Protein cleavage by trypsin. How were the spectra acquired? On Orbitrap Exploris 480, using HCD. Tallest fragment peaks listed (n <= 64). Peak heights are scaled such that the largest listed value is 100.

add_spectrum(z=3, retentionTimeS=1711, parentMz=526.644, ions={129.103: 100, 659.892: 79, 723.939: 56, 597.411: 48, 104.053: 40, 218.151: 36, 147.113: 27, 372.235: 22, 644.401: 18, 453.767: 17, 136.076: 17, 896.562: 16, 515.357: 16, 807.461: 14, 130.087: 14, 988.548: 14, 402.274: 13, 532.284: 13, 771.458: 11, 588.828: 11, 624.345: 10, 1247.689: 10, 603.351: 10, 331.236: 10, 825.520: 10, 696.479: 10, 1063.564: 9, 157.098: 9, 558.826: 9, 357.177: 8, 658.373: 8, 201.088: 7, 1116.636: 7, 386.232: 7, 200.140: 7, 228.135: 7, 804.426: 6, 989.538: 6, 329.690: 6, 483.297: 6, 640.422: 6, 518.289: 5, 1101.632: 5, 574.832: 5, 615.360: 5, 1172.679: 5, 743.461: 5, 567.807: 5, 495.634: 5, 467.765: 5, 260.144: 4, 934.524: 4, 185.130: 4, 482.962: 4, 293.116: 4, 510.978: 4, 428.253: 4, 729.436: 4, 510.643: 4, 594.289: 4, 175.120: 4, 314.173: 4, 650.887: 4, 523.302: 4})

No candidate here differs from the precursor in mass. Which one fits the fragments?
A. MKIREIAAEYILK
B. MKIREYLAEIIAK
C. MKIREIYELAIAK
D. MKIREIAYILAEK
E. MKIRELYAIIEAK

The peptide is MKIREIYELAIAK (C).

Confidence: 0.99
Annotated peaks: 104.053: imm M, 129.103: y1-H2O, 130.087: y1-NH3, 136.076: imm Y, 147.113: y1, 185.130: internal LA, 200.140: y2-H2O, 218.151: y2, 260.144: b2, 293.116: internal YE, 314.173: internal ELA, 329.690: b5²⁺, 331.236: y3, 386.232: b6²⁺, 402.274: y4, 467.765: b7²⁺, 482.962: y12³⁺, 483.297: y12³⁺+i, 515.357: y5, 532.284: b8²⁺, 588.828: b9²⁺, 603.351: y10²⁺, 624.345: b10²⁺, 644.401: y6, 650.887: y11-H2O²⁺, 658.373: b5, 659.892: y11²⁺, 723.939: y12²⁺, 743.461: a6, 771.458: b6, 807.461: y7, 934.524: b7, 1063.564: b8, 1247.689: b10